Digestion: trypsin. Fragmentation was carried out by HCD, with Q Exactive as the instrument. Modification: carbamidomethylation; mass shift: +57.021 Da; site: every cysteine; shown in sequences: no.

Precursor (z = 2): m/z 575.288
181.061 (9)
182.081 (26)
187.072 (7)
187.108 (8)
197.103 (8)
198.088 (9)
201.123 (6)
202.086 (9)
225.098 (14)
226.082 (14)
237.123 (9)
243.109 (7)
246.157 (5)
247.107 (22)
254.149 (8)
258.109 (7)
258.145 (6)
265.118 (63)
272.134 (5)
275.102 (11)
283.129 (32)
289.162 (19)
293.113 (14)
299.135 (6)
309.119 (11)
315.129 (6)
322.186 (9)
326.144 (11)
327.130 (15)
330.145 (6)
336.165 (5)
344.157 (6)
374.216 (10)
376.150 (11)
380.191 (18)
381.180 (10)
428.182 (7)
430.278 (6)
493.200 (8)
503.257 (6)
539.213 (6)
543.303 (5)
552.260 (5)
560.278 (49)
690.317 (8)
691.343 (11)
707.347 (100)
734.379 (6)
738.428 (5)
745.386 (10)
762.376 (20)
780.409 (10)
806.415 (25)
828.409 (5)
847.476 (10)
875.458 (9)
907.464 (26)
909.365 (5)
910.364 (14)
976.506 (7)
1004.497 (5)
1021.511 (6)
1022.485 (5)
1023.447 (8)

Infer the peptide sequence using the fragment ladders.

The precursor at m/z 575.288, charge 2+, has a neutral mass of 1148.561 Da.

y series read C-terminus first; origin at water plus a proton (19.018):
y2 246.157: +227.139 = a gap (could be A + R, or L/I + N, or Q + V, in either order)
y3 374.216: +128.059 = Q
y4 503.257: +129.041 = E
y5 560.278: +57.021 = G
y6 707.347: +147.069 = F
y7 806.415: +99.068 = V
y8 907.464: +101.049 = T
y9 1021.511: +114.047 = N
Mass difference, last y ion to MH+: 128.06 = Q

For the b series, read from the N-terminus and start from a proton (1.007):
b2 243.109: +242.102 = a gap (could be N + Q, in either order)
b3 344.157: +101.048 = T

That gives QNTVFGEQ(227.139 Da); these steps do not settle the rest.

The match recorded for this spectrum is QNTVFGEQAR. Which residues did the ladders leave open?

227.139: AR, 227.138 by calculation
The whole peptide comes to 1148.557 Da, against 1148.561 measured.

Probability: 99%
Labelled peaks: 225.098 -> b_2-H2O, 226.082 -> b_2-NH3, 243.109 -> b_2, 246.157 -> y_2, 315.129 -> internal GEQ, 326.144 -> b_3-H2O, 327.130 -> b_3-NH3, 344.157 -> b_3, 374.216 -> y_3, 503.257 -> y_4, 560.278 -> y_5, 690.317 -> y_6-NH3, 707.347 -> y_6, 806.415 -> y_7, 907.464 -> y_8, 1021.511 -> y_9